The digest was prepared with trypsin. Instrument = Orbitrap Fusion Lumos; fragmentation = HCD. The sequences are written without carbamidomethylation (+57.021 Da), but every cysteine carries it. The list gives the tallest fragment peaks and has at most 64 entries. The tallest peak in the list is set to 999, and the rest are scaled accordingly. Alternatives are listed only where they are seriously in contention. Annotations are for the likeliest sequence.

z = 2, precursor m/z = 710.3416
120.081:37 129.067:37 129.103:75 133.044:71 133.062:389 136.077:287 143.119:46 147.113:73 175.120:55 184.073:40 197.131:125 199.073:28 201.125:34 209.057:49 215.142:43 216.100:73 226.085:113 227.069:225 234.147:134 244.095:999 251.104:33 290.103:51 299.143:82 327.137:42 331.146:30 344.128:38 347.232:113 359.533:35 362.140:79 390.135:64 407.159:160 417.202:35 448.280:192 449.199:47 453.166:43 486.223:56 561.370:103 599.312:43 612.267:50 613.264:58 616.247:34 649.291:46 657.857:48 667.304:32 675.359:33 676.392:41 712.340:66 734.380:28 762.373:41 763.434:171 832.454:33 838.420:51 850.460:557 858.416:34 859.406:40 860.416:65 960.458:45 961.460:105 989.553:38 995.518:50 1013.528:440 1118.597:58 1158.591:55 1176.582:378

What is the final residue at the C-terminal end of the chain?
Residue: lysine (K).

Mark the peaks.
147.113 y1, 234.147 y2, 347.232 y3, 448.280 y4, 561.370 y5, 676.392 y6, 763.434 y7, 850.460 y8, 1013.528 y9, 1176.582 y10, 244.095 b2, 407.159 b3, 129.103 y1-H2O, 832.454 y8-H2O, 995.518 y9-H2O, 1158.591 y10-H2O, 226.085 b2-H2O, 227.069 b2-NH3, 390.135 b3-NH3, 216.100 a2, 197.131 int IT-H2O, 201.125 int LS, 215.142 int IT, 251.104 int YS, 290.103 int SSD, 299.143 int YY-CO, 327.137 int YY, 417.202 int SDIT, 453.166 int YSSD, 136.077 immonium Y

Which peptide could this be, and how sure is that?
DQYYSSDITLSK [very strong]